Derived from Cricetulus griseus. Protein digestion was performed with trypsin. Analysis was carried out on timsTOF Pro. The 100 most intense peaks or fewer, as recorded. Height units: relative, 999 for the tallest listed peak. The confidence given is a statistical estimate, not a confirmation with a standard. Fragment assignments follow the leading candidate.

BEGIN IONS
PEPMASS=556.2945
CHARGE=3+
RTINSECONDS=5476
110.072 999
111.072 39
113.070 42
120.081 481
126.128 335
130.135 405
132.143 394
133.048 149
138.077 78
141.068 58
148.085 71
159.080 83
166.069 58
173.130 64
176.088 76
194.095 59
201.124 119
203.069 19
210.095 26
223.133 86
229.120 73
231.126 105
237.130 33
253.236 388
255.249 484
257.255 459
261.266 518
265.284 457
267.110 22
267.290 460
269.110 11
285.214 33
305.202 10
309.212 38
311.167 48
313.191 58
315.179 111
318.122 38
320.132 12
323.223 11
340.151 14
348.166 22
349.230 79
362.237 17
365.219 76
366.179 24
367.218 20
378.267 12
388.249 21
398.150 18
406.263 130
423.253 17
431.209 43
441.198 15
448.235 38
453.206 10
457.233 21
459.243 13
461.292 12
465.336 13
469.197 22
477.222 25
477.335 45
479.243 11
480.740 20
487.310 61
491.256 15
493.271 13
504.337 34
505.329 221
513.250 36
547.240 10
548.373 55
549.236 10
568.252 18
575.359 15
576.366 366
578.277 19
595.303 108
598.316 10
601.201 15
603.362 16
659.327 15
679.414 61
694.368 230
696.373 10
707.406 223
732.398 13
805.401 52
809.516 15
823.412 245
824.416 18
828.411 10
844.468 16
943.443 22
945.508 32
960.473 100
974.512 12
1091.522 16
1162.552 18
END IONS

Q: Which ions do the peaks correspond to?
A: 448.24: y3, 595.30: y4, 694.37: y5, 823.41: y6, 960.47: y7, 480.74: y7^2+, 1091.52: y8, 1162.55: y9, 406.26: b1, 505.33: b2, 576.37: b3, 707.41: b4, 844.47: b5, 318.12: y2-17, 431.21: y3-17, 578.28: y4-17, 805.40: y6-18, 943.44: y7-17, 378.27: a1, 477.34: a2, 548.37: a3, 679.41: a4, 201.12: EV-28 internal, 229.12: EV internal, 267.11: HE internal, 348.17: HEV-18 internal, 366.18: HEV internal, 398.15: MHE internal, 513.25: HEVF internal, 110.07: imm(H), 120.08: imm(F), 126.13: reporter ion, 130.14: reporter ion, 132.14: reporter ion, 824.42: y6 isotope

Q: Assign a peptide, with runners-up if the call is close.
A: [TMTpro]-TVAMHEVFLC[Carbamidomethyl]R, probability 0.99

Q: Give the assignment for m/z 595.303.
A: At m/z 595.303 the ion is y4, which denotes the last 4 residues (FLCR), charge 1+.

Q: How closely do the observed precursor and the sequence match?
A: That is an error of -2.3 ppm, since the calculated m/z is 556.2958.

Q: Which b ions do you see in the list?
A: b1, b2, b3, b4 and b5.